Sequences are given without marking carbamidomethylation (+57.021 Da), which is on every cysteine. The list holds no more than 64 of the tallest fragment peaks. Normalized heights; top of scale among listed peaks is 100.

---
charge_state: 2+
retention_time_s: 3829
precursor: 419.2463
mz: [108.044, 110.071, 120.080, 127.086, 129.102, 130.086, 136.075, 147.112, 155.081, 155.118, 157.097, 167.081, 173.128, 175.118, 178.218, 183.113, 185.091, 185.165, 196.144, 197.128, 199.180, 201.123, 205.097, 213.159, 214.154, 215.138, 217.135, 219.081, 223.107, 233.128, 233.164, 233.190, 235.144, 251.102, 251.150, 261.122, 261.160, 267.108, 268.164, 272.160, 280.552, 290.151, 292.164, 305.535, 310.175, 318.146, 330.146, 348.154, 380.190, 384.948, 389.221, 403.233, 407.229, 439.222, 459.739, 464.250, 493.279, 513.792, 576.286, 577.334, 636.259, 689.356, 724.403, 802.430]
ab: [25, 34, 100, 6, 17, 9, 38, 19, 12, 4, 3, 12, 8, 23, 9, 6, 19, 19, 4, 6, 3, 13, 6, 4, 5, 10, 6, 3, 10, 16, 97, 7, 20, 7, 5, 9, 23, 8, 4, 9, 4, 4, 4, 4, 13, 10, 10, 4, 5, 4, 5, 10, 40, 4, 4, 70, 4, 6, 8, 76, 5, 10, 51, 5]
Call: LFLGPYK (almost certain, 99%)
Formula: C43H64N8O9
Calculated monoisotopic mass: 836.4796 Da
Error: -1.9 ppm
Cleavages seen: 6 of 6
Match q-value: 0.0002
Protein: Protein O-GlcNAcase (OGA, O60502)
Protein positions: 291-297
Protein's organism: Homo sapiens
Observed mass: 836.478 Da
Residues whose order the peaks leave open: none
Fragment ions: 147.112 -> y1+; 310.175 -> y2+; 407.229 -> y3+; 464.250 -> y4+; 577.334 -> y5+; 724.403 -> y6+; 261.160 -> b2+; 129.102 -> y1-H2O+; 130.086 -> y1-NH3+; 292.164 -> y2-H2O+; 389.221 -> y3-H2O+; 233.164 -> a2+; 127.086 -> int. GP-CO; 155.081 -> int. GP; 233.128 -> int. PY-CO; 261.122 -> int. PY; 268.164 -> int. LGP; 318.146 -> int. GPY; 120.080 -> imm. F; 136.075 -> imm. Y

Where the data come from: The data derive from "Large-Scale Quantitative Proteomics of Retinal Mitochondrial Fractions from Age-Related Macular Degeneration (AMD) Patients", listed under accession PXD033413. The specimen is from Homo sapiens. Recorded for this sample: material: retinal pigment epithelium, organelle-enriched fraction; clinical group: early AMD (Minnesota Grading System stage 2). Cleaved with trypsin. MS instrument: Orbitrap Fusion Lumos.